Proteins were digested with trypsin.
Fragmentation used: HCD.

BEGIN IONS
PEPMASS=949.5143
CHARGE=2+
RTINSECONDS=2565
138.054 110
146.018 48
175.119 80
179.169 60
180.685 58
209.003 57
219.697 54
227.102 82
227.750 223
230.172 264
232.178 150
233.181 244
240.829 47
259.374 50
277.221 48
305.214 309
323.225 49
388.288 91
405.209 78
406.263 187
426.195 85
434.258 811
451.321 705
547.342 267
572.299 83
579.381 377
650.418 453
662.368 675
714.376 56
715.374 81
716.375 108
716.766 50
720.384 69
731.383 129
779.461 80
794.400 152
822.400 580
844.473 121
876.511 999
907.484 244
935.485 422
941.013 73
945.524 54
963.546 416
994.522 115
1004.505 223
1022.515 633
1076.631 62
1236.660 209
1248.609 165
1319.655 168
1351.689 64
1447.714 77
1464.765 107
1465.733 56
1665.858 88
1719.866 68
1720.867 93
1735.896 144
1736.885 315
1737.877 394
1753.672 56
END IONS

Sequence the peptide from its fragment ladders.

The precursor appears at m/z 949.5143 with charge 2+; its neutral mass is 1897.014 Da.

The y series is read from the C-terminus and starts from water plus a proton (19.018):
y1 451.321: +432.303 = K(+304.21)
y2 579.381: +128.060 = Q
y3 650.418: +71.037 = A
y4 779.461: +129.043 = E
y5 876.511: +97.050 = P
y6 963.546: +87.035 = S
y7 1076.631: +113.085 = L/I
y8 1236.660: +160.029 = C(+57.02)
y9 1351.689: +115.029 = D
y10 1464.765: +113.076 = L/I
From the final y ion to the whole peptide (MH+): 433.26 = E with the terminal +304.21

b series, N-terminal residue first, counted from a proton (1.007):
b1 434.258: +433.251 = E with the terminal +304.21
b2 547.342: +113.084 = L/I
b3 662.368: +115.026 = D
b4 822.400: +160.032 = C(+57.02)
b5 935.485: +113.085 = L/I
b6 1022.515: +87.030 = S
b8 1248.609: +226.094 = tentatively E + P, order unknown
b9 1319.655: +71.046 = A
b10 1447.714: +128.059 = Q
Beyond the last b ion, up to the whole peptide (MH+, less water): 432.30 = K(+304.21)

The matched peptide reads [+304.2071]-EIDC[+57.0215]LSPEAQK[+304.2071] and has a calculated mass of 1897.011 Da. The steps do not tell L from I, so the letters chosen there are not shown by the ladders.

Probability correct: 0.99
Ion assignments:
mz,ion
451.321,y1
579.381,y2
650.418,y3
779.461,y4
876.511,y5
963.546,y6
1076.631,y7
1236.660,y8
1351.689,y9
1464.765,y10
434.258,b1
547.342,b2
662.368,b3
822.400,b4
935.485,b5
1022.515,b6
1248.609,b8
1319.655,b9
1447.714,b10
1004.505,b6-18
406.263,a1
794.400,a4
907.484,a5
994.522,a6
227.102,internal PE
305.214,intact tag